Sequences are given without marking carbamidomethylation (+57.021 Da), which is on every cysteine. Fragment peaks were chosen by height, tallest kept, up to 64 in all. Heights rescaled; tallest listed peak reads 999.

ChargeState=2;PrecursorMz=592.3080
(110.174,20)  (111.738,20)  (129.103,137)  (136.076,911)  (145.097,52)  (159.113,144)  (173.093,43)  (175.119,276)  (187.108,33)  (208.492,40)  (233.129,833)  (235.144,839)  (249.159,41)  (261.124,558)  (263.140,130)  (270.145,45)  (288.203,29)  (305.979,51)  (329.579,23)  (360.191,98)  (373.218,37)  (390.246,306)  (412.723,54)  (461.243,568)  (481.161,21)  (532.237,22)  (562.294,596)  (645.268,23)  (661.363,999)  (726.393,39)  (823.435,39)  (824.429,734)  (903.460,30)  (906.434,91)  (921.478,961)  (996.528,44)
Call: YVPYVGDSKR
Probability: 99%
Monoisotopic mass: 1182.6033 Da; Precursor error: -1.6 ppm; Bonds covered: 6 of 9; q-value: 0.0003; Source protein: Inositol-3-phosphate synthase 1 (ISYNA1, Q9NPH2); Organism: Homo sapiens; Precursor neutral mass: 1182.601 Da
Labelled peaks: y1 at 175.12 | y3 at 390.25 | y5 at 562.29 | y6 at 661.36 | y7 at 824.43 | y8 at 921.48 | y8(2+) at 461.24 | b2 at 263.14 | b3 at 360.19 | y3-NH3 at 373.22 | y8-H2O at 903.46 | a2 at 235.14 | int(PY-CO) at 233.13 | int(PY) at 261.12 | int(PYVGD) at 532.24 | imm(Y) at 136.08

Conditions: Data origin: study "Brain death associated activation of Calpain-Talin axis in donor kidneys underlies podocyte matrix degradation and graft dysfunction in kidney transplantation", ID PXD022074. The sample was taken from Homo sapiens. Sample conditions: run type: fraction series; material: kidney cortex biopsy, pooled; fraction: gel slice 11. Digestion was done with trypsin. These spectra were measured on Q Exactive HF.